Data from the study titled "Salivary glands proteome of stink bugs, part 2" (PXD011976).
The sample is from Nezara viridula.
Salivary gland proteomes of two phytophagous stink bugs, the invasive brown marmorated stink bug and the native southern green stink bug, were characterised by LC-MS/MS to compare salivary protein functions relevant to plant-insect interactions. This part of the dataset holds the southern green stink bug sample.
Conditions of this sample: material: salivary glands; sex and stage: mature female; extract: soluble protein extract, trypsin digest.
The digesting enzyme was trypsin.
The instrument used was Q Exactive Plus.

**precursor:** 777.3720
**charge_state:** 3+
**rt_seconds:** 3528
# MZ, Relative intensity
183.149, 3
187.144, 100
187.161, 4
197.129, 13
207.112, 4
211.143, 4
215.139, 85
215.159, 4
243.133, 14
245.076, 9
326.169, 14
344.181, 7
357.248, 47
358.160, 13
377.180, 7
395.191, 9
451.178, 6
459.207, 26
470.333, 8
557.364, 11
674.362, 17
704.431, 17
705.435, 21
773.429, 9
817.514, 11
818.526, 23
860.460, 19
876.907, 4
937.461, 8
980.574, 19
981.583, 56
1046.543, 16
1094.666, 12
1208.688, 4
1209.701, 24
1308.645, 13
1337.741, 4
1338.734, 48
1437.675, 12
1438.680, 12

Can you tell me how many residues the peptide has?
The peptide is 19 residues long.

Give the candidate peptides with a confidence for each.
* EITSFDTVEDFWSVYNHIK: 0.99

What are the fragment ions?
215.139 is a2+; 860.460 is y7+; 674.362 is y5+; 1046.543 is y8+; 243.133 is b2+; 326.169 is b3-H2O+; 1308.645 is y10+; 1438.680 is y11+ iso1; 1437.675 is y11+; 773.429 is y6+; 377.180 is int VYN; 344.181 is b3+; 876.907 is y14++
Further peaks fit a co-eluting peptide: TLEDIYLFSLPIK (2+, m/z 776.44): 357.248 is y3+; 459.207 is b4+; 470.333 is y4+; 557.364 is y5+; 704.431 is y6+; 817.514 is y7+; 980.574 is y8+; 1208.688 is y10+; 1337.741 is y11+